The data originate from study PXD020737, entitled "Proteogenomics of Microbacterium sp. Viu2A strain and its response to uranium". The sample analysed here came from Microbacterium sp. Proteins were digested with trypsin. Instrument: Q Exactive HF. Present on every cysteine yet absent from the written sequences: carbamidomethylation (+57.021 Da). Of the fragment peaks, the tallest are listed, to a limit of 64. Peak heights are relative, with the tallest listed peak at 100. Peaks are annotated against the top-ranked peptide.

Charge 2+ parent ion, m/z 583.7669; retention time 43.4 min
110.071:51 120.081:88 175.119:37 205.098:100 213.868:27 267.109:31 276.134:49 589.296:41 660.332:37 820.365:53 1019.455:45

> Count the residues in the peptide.
Residues: 11.

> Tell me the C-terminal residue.
Arginine [R].

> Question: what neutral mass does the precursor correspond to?
By the relation M = (m/z − 1.00728) × 2, M is 1165.519 Da.

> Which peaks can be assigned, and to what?
y1 = 175.119 | y5 = 589.296 | y6 = 660.332 | y7 = 820.365 | y10 = 1019.455 | b2 = 205.098 | b3 = 276.134 | F immonium = 120.081

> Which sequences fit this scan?
- FGAACAGELDR (prob. 0.99)